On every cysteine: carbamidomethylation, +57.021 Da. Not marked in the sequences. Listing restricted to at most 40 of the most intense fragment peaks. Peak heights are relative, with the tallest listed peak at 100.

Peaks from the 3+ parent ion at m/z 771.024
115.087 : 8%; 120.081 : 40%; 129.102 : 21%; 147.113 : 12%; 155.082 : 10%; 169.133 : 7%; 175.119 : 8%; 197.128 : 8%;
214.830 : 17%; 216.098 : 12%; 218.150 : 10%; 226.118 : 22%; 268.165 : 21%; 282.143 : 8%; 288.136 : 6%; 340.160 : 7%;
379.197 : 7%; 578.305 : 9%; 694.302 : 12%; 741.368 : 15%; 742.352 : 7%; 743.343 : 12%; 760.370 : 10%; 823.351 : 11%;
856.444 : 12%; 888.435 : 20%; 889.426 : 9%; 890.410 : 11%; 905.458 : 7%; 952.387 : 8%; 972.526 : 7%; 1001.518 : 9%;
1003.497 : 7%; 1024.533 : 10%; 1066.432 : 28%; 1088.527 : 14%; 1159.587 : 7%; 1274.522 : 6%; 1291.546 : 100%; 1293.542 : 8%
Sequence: TNTGVGMVFLPQNEESMEEAK
Match confidence: strong
Mods: none | Formula: C97H155N25O36S2 | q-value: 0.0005
Peak identities: imm(F) = 120.081 | y1-18 = 129.102 | y1 = 147.113 | b2 = 216.098 | y2 = 218.150 | internal-PQ = 226.118 | internal-VGM = 288.136 | internal-PQN = 340.160 | y6 = 694.302 | b8-18 = 742.352 | b8-17 = 743.343 | b8 = 760.370 | y7 = 823.351 | b9-18 = 889.426 | b9-17 = 890.410 | y8 = 952.387 | b10-17 = 1003.497 | y9 = 1066.432 | y11-17 = 1274.522 | y11 = 1291.546

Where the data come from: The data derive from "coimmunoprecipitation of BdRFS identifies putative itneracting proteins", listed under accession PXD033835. The biological material was derived from Brachypodium distachyon. Sample conditions: material: leaf; health: healthy; extract: co-immunoprecipitation eluate, in-gel trypsin digest. Digestion: trypsin. Data acquired on Q Exactive HF. Peaks come from MaxQuant's processed lists, in which most multiply charged fragments are given as 1+.